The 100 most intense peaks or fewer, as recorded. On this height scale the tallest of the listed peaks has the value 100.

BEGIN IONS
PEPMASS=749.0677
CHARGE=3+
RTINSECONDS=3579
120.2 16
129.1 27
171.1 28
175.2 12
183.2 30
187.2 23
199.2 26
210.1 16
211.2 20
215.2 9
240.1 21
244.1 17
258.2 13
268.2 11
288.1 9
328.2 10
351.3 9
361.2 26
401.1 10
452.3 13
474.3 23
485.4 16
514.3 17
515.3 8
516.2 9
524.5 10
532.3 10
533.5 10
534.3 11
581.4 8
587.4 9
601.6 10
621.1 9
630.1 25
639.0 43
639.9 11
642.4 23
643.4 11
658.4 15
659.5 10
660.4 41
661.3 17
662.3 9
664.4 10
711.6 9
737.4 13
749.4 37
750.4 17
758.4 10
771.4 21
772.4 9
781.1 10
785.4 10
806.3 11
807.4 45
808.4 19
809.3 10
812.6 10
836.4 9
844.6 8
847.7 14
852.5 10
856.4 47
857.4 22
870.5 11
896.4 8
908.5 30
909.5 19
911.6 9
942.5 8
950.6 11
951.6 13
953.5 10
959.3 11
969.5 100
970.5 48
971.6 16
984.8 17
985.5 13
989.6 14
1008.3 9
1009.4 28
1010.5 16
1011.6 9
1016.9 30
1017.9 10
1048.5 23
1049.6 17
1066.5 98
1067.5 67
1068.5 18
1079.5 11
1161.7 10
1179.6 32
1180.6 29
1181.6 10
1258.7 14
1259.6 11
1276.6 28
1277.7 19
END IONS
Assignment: VVEKPSTDLPLGTTFWLGQ(+0.98)R [0.98]
PTMs: deamidation on Q19; Formula: C103H161N25O31; Calculated mass: 2244.1790 Da; Share of listed intensity explained: 47%; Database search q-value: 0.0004; Protein match: Protein kinase C-binding protein NELL2 (NELL2, Q99435); Location: 175-194; Precursor neutral mass: 2244.181 Da; Order not fixed by the main ion series: K4-D8, P10-L11, G18-Q19
Peak identities:
mz,ion
120.2,imm. F
171.1,a2
175.2,y1
199.2,b2
328.2,b3
361.2,y3
474.3,y4
485.4,b9++
639.0,y11++
660.4,y5
661.3,y5 isotope
807.4,y6
808.4,y6 isotope
856.4,b8
857.4,b8 isotope
908.5,y7
909.5,y7 isotope
969.5,b9
970.5,b9 isotope
1009.4,y8
1010.5,y8 isotope
1066.5,y9
1067.5,y9 isotope
1179.6,y10 or b11
1276.6,y11
1277.7,y11 isotope

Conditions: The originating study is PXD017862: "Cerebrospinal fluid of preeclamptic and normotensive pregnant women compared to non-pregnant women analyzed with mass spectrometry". Organism of origin: Homo sapiens. Experimental condition: material: cerebrospinal fluid. Proteolytic enzyme: trypsin. Recorded with HCD fragmentation (instrument: Orbitrap Fusion Lumos). Low-resolution MS/MS; allow 0.5 m/z on fragment masses.